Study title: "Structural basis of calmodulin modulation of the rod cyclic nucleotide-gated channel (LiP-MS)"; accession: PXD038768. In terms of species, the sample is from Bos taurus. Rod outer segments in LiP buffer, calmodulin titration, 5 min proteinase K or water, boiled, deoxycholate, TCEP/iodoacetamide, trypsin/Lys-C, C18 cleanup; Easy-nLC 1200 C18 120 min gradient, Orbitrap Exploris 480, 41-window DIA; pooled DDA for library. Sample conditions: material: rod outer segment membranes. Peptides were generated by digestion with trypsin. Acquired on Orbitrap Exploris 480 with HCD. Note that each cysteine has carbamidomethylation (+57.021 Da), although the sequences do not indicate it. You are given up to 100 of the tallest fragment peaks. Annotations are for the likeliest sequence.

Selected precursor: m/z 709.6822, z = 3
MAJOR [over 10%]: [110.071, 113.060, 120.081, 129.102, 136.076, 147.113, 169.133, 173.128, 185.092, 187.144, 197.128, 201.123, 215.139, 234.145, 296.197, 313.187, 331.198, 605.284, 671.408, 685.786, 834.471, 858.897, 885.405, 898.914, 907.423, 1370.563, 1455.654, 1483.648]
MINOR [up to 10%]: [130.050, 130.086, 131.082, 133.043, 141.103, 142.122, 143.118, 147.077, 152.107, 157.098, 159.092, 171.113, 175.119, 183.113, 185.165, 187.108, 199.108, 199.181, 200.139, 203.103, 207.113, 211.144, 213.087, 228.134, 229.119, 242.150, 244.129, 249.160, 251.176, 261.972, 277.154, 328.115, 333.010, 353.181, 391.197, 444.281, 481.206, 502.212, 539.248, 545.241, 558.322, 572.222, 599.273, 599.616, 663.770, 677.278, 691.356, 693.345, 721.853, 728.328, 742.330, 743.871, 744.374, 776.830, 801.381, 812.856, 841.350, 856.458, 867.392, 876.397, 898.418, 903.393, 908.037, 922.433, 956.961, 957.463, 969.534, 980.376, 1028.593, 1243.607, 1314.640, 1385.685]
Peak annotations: no ion series assigned
Top hit: unassigned
Neutral mass: 2126.025 Da